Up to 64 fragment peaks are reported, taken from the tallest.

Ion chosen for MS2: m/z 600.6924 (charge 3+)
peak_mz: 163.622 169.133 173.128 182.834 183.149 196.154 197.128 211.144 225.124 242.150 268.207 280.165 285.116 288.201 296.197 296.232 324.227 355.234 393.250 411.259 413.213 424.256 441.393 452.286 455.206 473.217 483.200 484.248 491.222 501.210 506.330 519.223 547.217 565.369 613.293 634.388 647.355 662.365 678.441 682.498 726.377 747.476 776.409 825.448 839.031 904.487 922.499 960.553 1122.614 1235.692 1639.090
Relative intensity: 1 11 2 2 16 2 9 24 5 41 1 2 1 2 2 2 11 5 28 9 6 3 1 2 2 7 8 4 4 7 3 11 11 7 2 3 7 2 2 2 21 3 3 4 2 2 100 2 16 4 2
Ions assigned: y3 = 413.213, y4 = 484.248, y5 = 613.293, y6 = 726.377, y7 = 825.448, y8 = 922.499, y10 = 1122.614, y11 = 1235.692, b2 = 242.150, b3 = 355.234, b4 = 452.286, b5 = 565.369, y8-18 = 904.487, b2-17 = 225.124, b7-18 = 747.476, internal PV-28 = 169.133, internal LP-28 = 183.149, internal PV = 197.128, internal LP = 211.144, internal LPL = 324.227, internal PLIS = 411.259, internal PVIEAH = 647.355
Best match: IQLPLISIPVIEAHEK (99%)
Mods: none; Molecular formula: C84H142N20O23; Cleavages seen: 11 of 15; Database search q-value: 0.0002; Protein's organism: Caenorhabditis elegans; Neutral mass: 1799.055 Da; Order taken from the database: I1-Q2, S7-I8, H14-K16

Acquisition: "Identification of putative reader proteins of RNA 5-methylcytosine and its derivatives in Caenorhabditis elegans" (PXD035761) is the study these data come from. Source organism: Caenorhabditis elegans. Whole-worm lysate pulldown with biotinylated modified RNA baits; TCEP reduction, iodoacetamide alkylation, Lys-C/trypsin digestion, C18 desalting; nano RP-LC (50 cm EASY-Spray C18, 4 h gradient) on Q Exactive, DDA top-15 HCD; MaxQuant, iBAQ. Sample conditions: material: whole worm lysate, RNA bait pulldown; time: gravid adult; medium: NGM plates with E. coli HB101. Peptides were produced with trypsin as the protease. The instrument in this experiment was Q Exactive. The software merged each recognised isotope cluster into one peak at charge 1.